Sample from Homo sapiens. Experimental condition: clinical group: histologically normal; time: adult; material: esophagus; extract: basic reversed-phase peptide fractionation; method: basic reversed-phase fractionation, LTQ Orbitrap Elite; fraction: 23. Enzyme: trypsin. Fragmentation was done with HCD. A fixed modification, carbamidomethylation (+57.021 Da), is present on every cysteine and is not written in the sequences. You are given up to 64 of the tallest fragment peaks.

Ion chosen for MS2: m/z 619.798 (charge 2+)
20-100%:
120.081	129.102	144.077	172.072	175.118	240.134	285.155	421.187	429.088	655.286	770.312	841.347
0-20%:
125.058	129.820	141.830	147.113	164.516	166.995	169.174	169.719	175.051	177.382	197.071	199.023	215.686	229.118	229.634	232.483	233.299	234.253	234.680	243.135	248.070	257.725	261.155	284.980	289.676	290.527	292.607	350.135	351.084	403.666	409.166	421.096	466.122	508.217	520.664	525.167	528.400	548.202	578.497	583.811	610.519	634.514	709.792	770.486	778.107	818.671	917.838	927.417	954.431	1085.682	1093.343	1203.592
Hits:
#1 [+43.0058]-QLLADFSCNK [almost certain]
PTMs: carbamylation on the N-terminus
Molecular formula: C52H83N15O18S
Matched intensity: 44%
Measured neutral mass: 1237.581 Da
Order taken from the database: none
Assignments: immonium F at 120.081, y1-H2O at 129.102, a1 at 144.077, y1 at 147.113, b1 at 172.072, y2 at 261.155, b2 at 285.155, internal-DFS at 350.135, y3 at 421.187, y4 at 508.217, y5 at 655.286, y6 at 770.312, y7 at 841.347, y8 at 954.431